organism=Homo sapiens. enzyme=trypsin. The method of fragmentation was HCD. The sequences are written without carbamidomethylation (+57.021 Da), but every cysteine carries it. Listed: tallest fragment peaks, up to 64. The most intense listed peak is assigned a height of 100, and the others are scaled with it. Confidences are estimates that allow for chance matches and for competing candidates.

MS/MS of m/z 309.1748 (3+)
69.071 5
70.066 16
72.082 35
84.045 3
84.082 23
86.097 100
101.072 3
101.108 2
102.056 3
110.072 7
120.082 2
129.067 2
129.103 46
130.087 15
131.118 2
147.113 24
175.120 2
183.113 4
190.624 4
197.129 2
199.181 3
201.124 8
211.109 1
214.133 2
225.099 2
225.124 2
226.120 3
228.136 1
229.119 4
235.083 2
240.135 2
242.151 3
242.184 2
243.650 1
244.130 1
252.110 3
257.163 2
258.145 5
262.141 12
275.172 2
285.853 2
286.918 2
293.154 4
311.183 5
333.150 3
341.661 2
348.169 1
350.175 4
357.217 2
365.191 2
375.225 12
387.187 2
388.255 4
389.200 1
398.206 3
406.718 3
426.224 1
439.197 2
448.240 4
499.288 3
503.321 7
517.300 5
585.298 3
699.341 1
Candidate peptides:
#1 IINHSVDK 50%
#2 ILNHSVDK 50%
These differ only by I and L, which have the same mass.
Matched peaks under the best match:
147.113 y1
262.141 y2
448.240 y4
585.298 y5
293.154 y5(2+)
699.341 y6
350.175 y6(2+)
406.718 y7(2+)
129.103 y1-H2O
130.087 y1-NH3
244.130 y2-H2O
341.661 y6-NH3(2+)
398.206 y7-NH3(2+)
199.181 a2
225.099 int. HS
228.136 int. IN
252.110 int. NH
365.191 int. INH
439.197 int. HSVD
72.082 Imm-V
84.082 Imm-K-NH3
86.097 Imm-L/I
101.108 Imm-K
110.072 Imm-H